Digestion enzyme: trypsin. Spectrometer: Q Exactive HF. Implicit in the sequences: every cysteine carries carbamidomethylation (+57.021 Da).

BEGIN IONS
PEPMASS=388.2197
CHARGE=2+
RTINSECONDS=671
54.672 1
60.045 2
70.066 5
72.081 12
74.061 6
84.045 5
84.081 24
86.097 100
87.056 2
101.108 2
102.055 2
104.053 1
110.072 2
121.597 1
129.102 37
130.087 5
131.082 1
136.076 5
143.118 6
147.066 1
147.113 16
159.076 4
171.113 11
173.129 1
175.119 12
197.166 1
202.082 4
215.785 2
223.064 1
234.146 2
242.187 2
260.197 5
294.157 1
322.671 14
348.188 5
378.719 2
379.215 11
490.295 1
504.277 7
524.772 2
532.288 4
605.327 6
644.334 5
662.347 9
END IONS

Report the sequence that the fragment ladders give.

The precursor at m/z 388.2197, charge 2+, has a neutral mass of 774.425 Da.

y ions read from the C-terminal end; the starting point is water plus a proton (19.018):
y1 147.113: +128.095 = K
y2 234.146: +87.033 = S
y3 348.188: +114.042 = N
y 504.277: +156.089 = a gap (could be R, or G + V, in either order)
y 605.327: +101.050 = T
y 662.347: +57.020 = G
Whole peptide (MH+) minus the last y ion: 113.09 = L/I

From these steps alone: LGT[gap 156.089]NSK. Mass does not tell L from I, so L stands for either.

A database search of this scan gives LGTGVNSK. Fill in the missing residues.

GV accounts for the 156.089 gap (calc. 156.090).
Its calculated mass is 774.424 Da, and the precursor gives 774.425.

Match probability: 99%
Fragment matches:
147.113 → y1+
234.146 → y2+
348.188 → y3+
504.277 → y5+
605.327 → y6+
662.347 → y7+
171.113 → b2+
129.102 → y1-H2O+
130.087 → y1-NH3+
644.334 → y7-H2O+
322.671 → y7-H2O++
143.118 → a2+
379.215 → parent-H2O++
131.082 → int GT-CO
159.076 → int GT
202.082 → int NS
60.045 → Imm-S
72.081 → Imm-V
74.061 → Imm-T
84.081 → Imm-K-NH3
86.097 → Imm-L/I
87.056 → Imm-N
101.108 → Imm-K